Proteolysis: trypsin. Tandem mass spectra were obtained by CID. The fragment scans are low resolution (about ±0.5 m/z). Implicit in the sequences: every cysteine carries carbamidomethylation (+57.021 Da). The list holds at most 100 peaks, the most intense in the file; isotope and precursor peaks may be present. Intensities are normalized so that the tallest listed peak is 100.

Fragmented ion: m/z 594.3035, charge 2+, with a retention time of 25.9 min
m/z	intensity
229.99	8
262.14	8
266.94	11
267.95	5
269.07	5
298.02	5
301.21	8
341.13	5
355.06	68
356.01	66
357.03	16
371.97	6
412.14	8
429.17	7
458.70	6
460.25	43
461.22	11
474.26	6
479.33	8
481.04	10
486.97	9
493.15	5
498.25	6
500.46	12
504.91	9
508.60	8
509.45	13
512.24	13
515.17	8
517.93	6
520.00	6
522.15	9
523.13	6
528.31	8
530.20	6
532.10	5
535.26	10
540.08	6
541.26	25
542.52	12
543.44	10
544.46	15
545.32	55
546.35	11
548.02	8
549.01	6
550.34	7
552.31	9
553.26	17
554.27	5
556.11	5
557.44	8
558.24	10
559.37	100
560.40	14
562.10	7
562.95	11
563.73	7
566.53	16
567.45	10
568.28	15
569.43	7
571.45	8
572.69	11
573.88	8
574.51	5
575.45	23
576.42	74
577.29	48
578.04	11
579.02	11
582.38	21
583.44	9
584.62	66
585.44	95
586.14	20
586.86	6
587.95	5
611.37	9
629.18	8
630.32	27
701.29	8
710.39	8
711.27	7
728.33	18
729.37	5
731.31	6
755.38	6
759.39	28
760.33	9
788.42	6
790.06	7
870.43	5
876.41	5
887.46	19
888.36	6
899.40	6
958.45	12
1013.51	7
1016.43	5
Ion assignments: b3 229.99; b4 301.21; b5-NH3 412.14; b5 429.17; y4 460.25; y4 M+1 461.22; b6-NH3 or y5-H2O 541.26; b6 558.24; y5 559.37; y5 M+1 560.40; precursor-H2O++ 585.44; b7-H2O 611.37; y6 630.32; b8-H2O 710.39; b8 728.33; b8 M+1 729.37; y7 759.39; y7 M+1 760.33; y8-NH3 870.43; y8 887.46; y8 M+1 888.36; y9 958.45; b11 1013.51
Shortlist: {"TGAAQEAVN[+0.9840]GIR": "very likely"}
Mods: deamidation on N9; Formula: C48H82N16O19; Calculated mass: 1186.5942 Da; Matched intensity: 33%; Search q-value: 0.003; Precursor neutral mass: 1186.592 Da; Order not shown by the fragments: T1-A3, N9-I11